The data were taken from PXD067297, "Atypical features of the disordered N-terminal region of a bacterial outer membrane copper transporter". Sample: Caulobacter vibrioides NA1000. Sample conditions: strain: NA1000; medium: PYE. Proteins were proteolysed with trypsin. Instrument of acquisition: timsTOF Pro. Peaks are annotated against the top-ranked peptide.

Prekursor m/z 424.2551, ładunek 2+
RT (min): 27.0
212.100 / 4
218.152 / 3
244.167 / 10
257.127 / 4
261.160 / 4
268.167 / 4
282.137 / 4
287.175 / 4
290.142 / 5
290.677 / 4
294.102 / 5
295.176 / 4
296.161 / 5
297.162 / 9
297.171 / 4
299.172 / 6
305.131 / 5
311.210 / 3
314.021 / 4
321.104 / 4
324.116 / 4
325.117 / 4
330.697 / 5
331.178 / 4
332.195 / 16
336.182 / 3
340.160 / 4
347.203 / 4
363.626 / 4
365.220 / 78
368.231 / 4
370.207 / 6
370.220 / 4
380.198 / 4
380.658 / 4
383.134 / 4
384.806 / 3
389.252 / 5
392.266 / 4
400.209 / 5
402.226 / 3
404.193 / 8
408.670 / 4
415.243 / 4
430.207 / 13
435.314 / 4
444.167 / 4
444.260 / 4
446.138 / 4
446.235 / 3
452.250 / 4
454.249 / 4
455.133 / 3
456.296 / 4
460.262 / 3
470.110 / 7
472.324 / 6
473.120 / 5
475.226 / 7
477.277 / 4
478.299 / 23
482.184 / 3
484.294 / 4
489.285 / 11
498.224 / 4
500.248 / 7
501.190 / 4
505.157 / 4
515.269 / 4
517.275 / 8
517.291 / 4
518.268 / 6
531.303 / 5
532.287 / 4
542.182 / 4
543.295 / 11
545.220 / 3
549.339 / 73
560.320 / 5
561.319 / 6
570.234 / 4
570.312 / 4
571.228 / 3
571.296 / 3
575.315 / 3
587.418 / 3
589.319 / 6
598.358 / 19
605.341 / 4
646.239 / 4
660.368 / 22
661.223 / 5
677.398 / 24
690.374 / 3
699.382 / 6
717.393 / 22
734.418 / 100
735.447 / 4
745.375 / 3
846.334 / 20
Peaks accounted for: y2 218.152; internal IF 261.160; b3 299.172; internal AIF 332.195; y3 365.220; b4 370.207; precursor-H2O^2 415.243; y4 478.299; y5 549.339; y6-NH3 660.368; y6 677.398; y7-NH3 717.393; y7 734.418
Likeliest peptide: LGQAIFAK
Confidence: 99%
PTMs: none
Theoretical neutral mass: 846.4963 Da
Cleavages seen: 6 of 7
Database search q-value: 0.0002
Species: Caulobacter vibrioides
Order taken from the database: A7-K8